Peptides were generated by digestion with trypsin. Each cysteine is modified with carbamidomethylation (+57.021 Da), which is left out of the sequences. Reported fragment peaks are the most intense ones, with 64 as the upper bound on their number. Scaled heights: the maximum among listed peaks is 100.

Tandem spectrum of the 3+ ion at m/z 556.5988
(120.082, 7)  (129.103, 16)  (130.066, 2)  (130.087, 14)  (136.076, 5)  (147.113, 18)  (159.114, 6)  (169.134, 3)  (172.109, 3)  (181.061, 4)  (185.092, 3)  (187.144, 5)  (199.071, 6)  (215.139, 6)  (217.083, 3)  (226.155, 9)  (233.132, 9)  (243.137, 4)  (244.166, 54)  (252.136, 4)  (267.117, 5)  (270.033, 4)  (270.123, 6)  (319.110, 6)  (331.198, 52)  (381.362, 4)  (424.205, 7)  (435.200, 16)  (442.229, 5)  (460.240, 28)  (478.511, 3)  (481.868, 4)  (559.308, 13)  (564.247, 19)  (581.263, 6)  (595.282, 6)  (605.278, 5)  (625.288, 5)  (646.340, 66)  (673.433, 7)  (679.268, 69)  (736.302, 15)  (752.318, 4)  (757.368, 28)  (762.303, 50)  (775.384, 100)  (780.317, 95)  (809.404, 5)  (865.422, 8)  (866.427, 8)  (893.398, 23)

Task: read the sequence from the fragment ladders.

From precursor m/z 556.5988 and charge 3+, the neutral mass comes to 1666.775 Da.

y ladder from the C-terminus, baseline water + proton = 19.018:
y1 147.113: +128.095 = K
y2 244.166: +97.053 = P
y3 331.198: +87.032 = S
y4 460.240: +129.042 = E
y5 559.308: +99.068 = V
y6 646.340: +87.032 = S
y7 775.384: +129.044 = E
Step from the last y ion to MH+: 892.40 = unidentified residues

b ladder as read from the N-terminus, with a proton (1.007) as the base:
b ion 435.200: +434.193 = unidentified residues
b ion 564.247: +129.047 = E
b ion 679.268: +115.021 = D
b ion 780.317: +101.049 = T
b ion 893.398: +113.081 = L/I

Partial sequence: <gap 434.193>EDTLESVESPK. I and L are not distinguished.

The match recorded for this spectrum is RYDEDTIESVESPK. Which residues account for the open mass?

The gap of 434.193 is RYD, calculated 434.191.
Its calculated mass is 1666.769 Da, and the precursor gives 1666.775.

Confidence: near certain, 99%
Ions assigned: 129.103: y1-H2O+ | 130.087: y1-NH3+ | 136.076: imm(Y) | 147.113: y1+ | 185.092: int SP | 187.144: int TI-CO | 199.071: int DT-H2O | 215.139: int TI | 217.083: int DT | 226.155: y2-H2O+ | 244.166: y2+ | 331.198: y3+ | 435.200: b3+ | 442.229: y4-H2O+ | 460.240: y4+ | 559.308: y5+ | 564.247: b4+ | 646.340: y6+ | 679.268: b5+ | 752.318: a6+ | 757.368: y7-H2O+ | 762.303: b6-H2O+ | 775.384: y7+ | 780.317: b6+ | 893.398: b7+